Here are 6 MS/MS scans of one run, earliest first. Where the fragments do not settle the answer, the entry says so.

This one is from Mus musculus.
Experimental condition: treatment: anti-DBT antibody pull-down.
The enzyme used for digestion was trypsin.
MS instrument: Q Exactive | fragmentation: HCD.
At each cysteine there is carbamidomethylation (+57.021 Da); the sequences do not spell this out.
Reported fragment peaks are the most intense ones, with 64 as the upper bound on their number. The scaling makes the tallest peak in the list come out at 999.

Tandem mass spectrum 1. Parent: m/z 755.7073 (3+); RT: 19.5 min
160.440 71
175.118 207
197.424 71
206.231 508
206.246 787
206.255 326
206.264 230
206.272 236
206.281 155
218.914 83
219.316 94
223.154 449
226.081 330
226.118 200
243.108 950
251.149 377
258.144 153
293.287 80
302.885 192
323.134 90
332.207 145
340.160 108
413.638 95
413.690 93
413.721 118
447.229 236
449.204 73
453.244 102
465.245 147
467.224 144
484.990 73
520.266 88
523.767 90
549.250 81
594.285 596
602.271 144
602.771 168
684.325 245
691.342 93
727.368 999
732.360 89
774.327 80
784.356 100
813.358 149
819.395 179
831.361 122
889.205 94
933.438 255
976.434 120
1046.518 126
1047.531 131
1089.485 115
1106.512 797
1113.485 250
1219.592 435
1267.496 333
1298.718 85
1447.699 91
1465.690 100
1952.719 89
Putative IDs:
1) LMNESLM(+15.99)LVTALNSHIGYDK	very low
2) LM(+15.99)NESLMLVTALNSHIGYDK	very low
The doubt is over which residue is modified.
Explained peaks (top candidate):
- y6+, 732.360
- y7+ +S, 819.395
- y8+ +N, 933.438
- y8++, 467.224
- y9+ +L, 1046.518
- y9++, 523.767
- b9+, 1047.531
- b11+ +TA, 1219.592

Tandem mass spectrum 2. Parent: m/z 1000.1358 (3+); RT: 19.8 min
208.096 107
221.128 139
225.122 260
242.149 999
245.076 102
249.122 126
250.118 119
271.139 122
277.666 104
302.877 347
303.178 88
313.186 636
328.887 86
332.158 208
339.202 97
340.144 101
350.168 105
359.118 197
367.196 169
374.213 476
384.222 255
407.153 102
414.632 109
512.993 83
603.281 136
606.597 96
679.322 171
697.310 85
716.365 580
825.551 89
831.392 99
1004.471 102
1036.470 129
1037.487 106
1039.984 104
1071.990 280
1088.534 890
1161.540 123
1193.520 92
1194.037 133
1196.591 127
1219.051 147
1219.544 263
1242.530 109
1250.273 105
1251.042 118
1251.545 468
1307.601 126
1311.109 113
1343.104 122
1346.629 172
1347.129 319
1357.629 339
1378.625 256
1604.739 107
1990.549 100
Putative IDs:
1) LQAALDNEAGGRPAM(+15.99)EPGN(+0.98)GSLDLGGDAAGR via the M+1 peak	high
Explained peaks:
- y3+ +AGR, 303.178
- y4+ +A, 374.213
- y7+ +GGD, 603.281
- y8+ +L, 716.365
- y9+ +D, 831.392
- y12+ +GSL, 1088.534
- y15+ +PGN(+0.98), 1357.629
- y15++, 679.322
- y22++, 1036.470
- y23++ +A, 1071.990
- y26++ +DNE, 1251.042
- y28++ +AL, 1343.104
- y29++ +A, 1378.625
- b2+ +LQ, 242.149
- b3+ +A, 313.186
- b4+ +A, 384.222
- b12+, 1196.591
- y22-CH4SO++, 1004.471
- y23-CH4SO++, 1039.984
- y26-CH4SO++, 1219.051
- y26-NH3++, 1242.530
- y28-CH4SO++, 1311.109
- y29-CH4SO++, 1346.629
- b2-NH3+, 225.122
- b4-NH3+, 367.196
- QAA internal, 271.139
- DNE internal, 359.118
- y26-CH4SO++ M+1, 1219.544
- y26++ M+1, 1251.545
- y29-CH4SO++ M+1, 1347.129

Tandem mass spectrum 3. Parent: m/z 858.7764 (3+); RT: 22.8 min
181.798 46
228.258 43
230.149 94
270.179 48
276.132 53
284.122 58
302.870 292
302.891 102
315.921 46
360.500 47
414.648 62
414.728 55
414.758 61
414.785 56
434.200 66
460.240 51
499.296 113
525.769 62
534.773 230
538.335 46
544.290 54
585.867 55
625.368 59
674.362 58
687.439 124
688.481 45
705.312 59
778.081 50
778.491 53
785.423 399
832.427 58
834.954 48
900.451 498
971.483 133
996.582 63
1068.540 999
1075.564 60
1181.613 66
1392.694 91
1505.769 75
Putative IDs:
1) TKTETITGFQVDAIPAN(+0.98)GQTPVQR via the M+1 peak	high
Explained peaks:
- y4+, 499.296
- y7+ +GQT, 785.423
- y8+ +N(+0.98), 900.451
- y9+ +A, 971.483
- y10+ +P, 1068.540
- y10++, 534.773
- y11+ +I, 1181.613
- b2+ +TK, 230.149
- b4+ +TE, 460.240
- b6+ +TI, 674.362
- b8+ +TG, 832.427
- b13+, 1392.694
- b14+ +I, 1505.769
- y10-H2O++, 525.769
- FQ internal, 276.132
- PAN(+0.98) internal, 284.122
- TGFQ internal, 434.200

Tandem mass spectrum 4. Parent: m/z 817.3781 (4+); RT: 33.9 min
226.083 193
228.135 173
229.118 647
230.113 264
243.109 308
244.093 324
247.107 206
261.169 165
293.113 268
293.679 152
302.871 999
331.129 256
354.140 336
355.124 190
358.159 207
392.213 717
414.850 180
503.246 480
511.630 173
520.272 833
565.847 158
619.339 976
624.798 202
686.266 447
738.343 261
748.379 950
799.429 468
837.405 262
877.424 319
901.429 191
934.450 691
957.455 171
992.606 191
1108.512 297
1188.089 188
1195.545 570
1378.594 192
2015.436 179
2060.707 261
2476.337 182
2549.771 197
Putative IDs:
1) DIENQYETQITQIEHEVSSSGQ(+0.98)EVQSSAK via the M+1 peak	moderate
Explained peaks:
- y4+, 392.213
- y5+ +Q, 520.272
- y6+ +V, 619.339
- y7+ +E, 748.379
- y8+ +Q(+0.98), 877.424
- y9+ +G, 934.450
- y11+ +SS, 1108.512
- y12+ +S, 1195.545
- b2+ +DI, 229.118
- b3+ +E, 358.159
- y5-NH3+, 503.246
- EN-H2O internal, 226.083
- VQ internal, 228.135
- TQ internal, 230.113
- NQ internal, 243.109
- EN internal, 244.093
- YE internal, 293.113

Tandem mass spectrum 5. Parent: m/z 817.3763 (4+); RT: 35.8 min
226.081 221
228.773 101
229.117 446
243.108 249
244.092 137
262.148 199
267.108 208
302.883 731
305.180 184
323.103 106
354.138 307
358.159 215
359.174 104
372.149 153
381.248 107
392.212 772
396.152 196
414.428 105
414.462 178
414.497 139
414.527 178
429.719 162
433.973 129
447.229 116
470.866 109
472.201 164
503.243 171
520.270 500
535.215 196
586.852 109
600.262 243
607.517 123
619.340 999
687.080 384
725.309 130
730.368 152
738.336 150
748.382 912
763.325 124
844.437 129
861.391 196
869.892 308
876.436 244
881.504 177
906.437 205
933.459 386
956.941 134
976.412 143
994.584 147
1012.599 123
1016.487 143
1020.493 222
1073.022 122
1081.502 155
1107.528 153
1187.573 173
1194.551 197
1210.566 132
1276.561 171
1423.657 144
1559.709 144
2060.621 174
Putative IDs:
1) DIENQYETQITQ(+0.98)IEHEVSSSGQEVQSSAK via the M+1 peak	moderate
2) DIENQYETQ(+0.98)ITQIEHEVSSSGQEVQSSAK via the M+1 peak	very low
Explained peaks (top candidate):
- y3+ +SAK, 305.180
- y4+ +S, 392.212
- y5+ +Q, 520.270
- y6+ +V, 619.340
- y7+ +E, 748.382
- y8+ +Q, 876.436
- y9+ +G, 933.459
- y10+ +S, 1020.493
- y11+ +S, 1107.528
- y12+ +S, 1194.551
- y15+ +HEV, 1559.709
- y19++, 1016.487
- y20++ +I, 1073.022
- y22++ +TQ, 1187.573
- b2+ +DI, 229.117
- b3+ +E, 358.159
- b4+ +N, 472.201
- b5+ +Q, 600.262
- b6+ +Y, 763.325
- y5-NH3+, 503.243
- y7-H2O+, 730.368
- y8-H2O++, 429.719
- y18-H2O++, 956.941
- EN-H2O internal, 226.081
- NQ internal, 243.108
- EN internal, 244.092
- EH internal, 267.108
- ENQ-H2O internal, 354.138
- ENQ internal, 372.149
- EHE internal, 396.152
- ENQY internal, 535.215

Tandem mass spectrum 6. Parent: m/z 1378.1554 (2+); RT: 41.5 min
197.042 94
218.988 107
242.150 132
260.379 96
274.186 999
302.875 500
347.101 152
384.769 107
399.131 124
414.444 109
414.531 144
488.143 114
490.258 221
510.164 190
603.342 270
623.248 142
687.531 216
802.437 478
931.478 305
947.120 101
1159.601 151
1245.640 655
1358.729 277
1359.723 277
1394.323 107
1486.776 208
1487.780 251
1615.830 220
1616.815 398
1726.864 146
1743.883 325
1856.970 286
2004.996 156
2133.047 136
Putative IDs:
1) YCGQ(+0.98)LQM(+15.99)IQEQISNLEAQITDVR via the M+1 peak	high
Explained peaks:
- y2+ +VR, 274.186
- y4+ +TD, 490.258
- y5+ +I, 603.342
- y7+ +AQ, 802.437
- y8+ +E, 931.478
- y11+ +SNL, 1245.640
- y12+ +I, 1358.729
- y13+ +Q, 1486.776
- y14+ +E, 1615.830
- y15+ +Q, 1743.883
- y16+ +I, 1856.970
- b4+, 510.164
- b5+ +L, 623.248
- y15-NH3+, 1726.864
- LQ internal, 242.150
- CGQ(+0.98) internal, 347.101
- y12+ M+1, 1359.723
- y13+ M+1, 1487.780